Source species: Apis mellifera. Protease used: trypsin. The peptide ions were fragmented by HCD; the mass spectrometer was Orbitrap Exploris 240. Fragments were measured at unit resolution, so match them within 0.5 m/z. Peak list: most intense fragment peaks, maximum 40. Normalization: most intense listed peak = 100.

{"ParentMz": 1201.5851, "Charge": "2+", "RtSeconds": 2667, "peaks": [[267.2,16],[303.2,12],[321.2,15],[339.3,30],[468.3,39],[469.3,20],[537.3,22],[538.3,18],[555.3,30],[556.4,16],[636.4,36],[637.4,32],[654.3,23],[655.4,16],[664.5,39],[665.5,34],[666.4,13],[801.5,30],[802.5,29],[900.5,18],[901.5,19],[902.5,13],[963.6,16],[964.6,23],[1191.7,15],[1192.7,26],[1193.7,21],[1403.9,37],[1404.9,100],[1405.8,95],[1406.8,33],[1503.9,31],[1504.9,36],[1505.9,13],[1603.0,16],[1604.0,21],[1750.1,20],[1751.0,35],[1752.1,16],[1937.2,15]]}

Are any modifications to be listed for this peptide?
No, there is none to report.

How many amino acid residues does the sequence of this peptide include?
The peptide has 21 residues.

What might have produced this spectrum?
NSHESVFVVPDEVPSDVLYNR
Est. probability: 99%
Could also be: none found

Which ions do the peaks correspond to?
664.5 -> y5, 963.6 -> y8, 1191.7 -> y10, 1403.9 -> y12, 339.3 -> b3, 468.3 -> b4, 555.3 -> b5, 654.3 -> b6, 801.5 -> b7, 900.5 -> b8, 321.2 -> b3-H2O, 537.3 -> b5-H2O, 636.4 -> b6-H2O, 1192.7 -> precursor-H2O^2+

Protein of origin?
Hexamerin 70b (Hex70b, Q6J4Q1), residues 558 to 578.

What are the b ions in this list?
b3, b4, b5, b6, b7 and b8.

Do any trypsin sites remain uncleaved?
It has none.

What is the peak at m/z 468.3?
mz=468.3; ion=b4; description=the first 4 residues (NSHE), charge 1+